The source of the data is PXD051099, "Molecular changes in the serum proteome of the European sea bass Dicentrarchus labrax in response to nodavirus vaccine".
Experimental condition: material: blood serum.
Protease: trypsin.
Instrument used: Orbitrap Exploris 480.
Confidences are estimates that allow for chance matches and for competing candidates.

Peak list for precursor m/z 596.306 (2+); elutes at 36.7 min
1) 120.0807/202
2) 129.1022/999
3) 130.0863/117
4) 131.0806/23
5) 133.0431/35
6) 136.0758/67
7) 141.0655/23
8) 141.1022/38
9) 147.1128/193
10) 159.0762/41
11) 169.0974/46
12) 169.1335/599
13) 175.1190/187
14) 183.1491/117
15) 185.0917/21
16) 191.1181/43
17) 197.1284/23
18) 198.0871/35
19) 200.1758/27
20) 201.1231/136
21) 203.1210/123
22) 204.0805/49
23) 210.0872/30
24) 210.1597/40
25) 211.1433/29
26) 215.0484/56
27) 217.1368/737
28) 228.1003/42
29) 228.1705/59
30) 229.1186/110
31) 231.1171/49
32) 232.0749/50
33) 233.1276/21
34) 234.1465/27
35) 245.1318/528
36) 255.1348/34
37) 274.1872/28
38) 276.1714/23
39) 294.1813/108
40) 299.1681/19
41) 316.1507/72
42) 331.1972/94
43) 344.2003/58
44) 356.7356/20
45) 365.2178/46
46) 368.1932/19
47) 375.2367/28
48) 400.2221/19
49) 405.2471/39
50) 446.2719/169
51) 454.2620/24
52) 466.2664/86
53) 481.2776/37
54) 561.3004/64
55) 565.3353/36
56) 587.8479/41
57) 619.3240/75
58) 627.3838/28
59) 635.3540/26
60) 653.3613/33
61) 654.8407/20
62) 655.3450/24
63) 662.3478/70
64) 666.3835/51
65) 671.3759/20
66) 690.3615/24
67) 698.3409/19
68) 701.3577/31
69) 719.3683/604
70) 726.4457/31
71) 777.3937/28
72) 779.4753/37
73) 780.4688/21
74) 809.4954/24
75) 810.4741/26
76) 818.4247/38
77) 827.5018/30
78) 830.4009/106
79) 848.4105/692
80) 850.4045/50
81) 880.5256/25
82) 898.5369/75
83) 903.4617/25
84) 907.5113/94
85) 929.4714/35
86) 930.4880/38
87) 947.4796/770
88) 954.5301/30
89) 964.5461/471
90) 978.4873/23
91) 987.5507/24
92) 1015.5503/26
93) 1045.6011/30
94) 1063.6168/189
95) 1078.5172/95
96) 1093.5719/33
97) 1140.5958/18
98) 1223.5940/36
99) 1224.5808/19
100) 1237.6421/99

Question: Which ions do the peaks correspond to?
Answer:
y(1) +R: 175.12
y(2) +V: 274.19
y(3) +T: 375.24
y(4) +A: 446.27
y(5) +D: 561.30
y(6) +T: 662.35
y(7) +G: 719.37
y(8) +E: 848.41
y(9) +V: 947.48
y(10) +M: 1078.52
b(2) +LM: 245.13
b(3) +V: 344.20
y(7)-H2O: 701.36
y(8)-H2O: 830.40
y(9)-H2O: 929.47
a(2): 217.14
internal-GT-CO: 131.08
internal-GT-H2O: 141.07
internal-GT: 159.08
internal-TV: 201.12
internal-MV-CO: 203.12
internal-VE: 229.12
internal-MV: 231.12

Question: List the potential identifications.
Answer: LMVEGTDATVR 99%
Further peaks fit a co-eluting peptide: KVGGALTVTAFK (2+), giving y(1) 147.11, b(2) 228.17, y(2) 294.18, y(3) 365.22, y(4) 466.27, y(5) 565.34, b(7) 627.38, y(6) 666.38, b(8) 726.45, b(9) 827.50, b(10) 898.54, y(10) 964.55, b(11) 1045.60, y(11) 1063.62